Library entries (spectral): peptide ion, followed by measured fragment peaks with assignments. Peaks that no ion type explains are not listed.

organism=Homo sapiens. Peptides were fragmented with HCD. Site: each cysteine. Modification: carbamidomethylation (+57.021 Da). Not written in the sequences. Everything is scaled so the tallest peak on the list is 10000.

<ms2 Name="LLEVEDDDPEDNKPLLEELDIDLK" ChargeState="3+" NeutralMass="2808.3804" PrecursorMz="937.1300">
<x>199.180 201.123 211.144 215.139 227.102 227.175 229.118 243.133 260.196 356.219 375.224 488.304 940.998 974.503 998.504 1113.522 1169.531 1178.057 1227.599 1283.599 1292.109 1292.603 1297.729 1539.838</x>
<I>10000 2446 1117 1488 922 8374 1461 1328 3169 5137 818 1072 6743 975 1311 981 1194 3030 3408 1117 1201 2454 5898 911</I>
<ann>"a2" "internal EV-CO" "internal PL" "internal LE-CO" "internal PE" "b2" "internal EV" "internal LE" "y2" "b3" "y3" "y4" "y16^2" "y8" "y17^2" "y19^2" "y20-NH3^2" "y20^2" "y21^2" "y22-NH3^2" "y22^2" "y22^2 13C" "y11" "y13"</ann>
</ms2>
Estimated probability: 99%

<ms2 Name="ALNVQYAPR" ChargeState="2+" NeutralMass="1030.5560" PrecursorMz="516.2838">
<x>136.075 157.133 175.119 185.128 186.123 214.118 228.133 255.145 272.171 299.171 343.209 506.271 634.329 733.397 847.441</x>
<I>1396 6597 3044 4224 3279 1276 1356 1752 2563 3958 2322 6572 10000 5132 8003</I>
<ann>"immonium Y" "a2" "y1" "b2" "internal NV-CO" "internal NV" "internal LN" "y2-NH3" "y2" "b3" "y3" "y4" "y5" "y6" "y7"</ann>
</ms2>
Estimated probability: 99%

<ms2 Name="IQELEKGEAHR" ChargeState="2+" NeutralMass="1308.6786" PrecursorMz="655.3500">
<x>110.072 175.120 225.125 242.150 312.180 349.192 353.184 371.194 383.216 569.284 590.295 697.381 826.422 939.505 1050.529 1068.548</x>
<I>715 6769 2109 6297 850 1140 1078 4991 4534 10000 3375 8743 6091 6242 1179 9350</I>
<ann>"immonium H" "y1" "b2-NH3" "b2" "y2" "y6^2" "b3-H2O" "b3" "y3" "y5" "y10-NH3^2" "y6" "y7" "y8" "y9-H2O" "y9"</ann>
</ms2>
Estimated probability: 99%

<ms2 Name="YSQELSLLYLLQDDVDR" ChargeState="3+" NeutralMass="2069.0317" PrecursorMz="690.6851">
<x>175.119 199.180 227.175 242.148 249.159 277.154 290.145 314.206 345.140 389.212 458.222 504.241 508.203 619.267 708.311 729.310 730.302 747.326 803.391 821.402 860.408 916.473 934.488 973.487 1097.546 1136.554</x>
<I>5352 1259 699 683 2157 1647 672 493 467 2571 601 2910 456 5400 421 1439 2468 9858 1642 1951 10000 1284 2471 2764 764 2786</I>
<ann>"y1" "internal LL-CO" "internal LL" "internal LQ" "internal LY-CO" "internal LY" "y2" "internal LSL" "internal SQE" "y3" "internal SQEL" "y4" "b4" "y5" "b6" "y6-H2O" "y6-NH3" "y6" "b7-H2O" "b7" "y7" "b8-H2O" "b8" "y8" "b9" "y9"</ann>
</ms2>
Estimated probability: 99%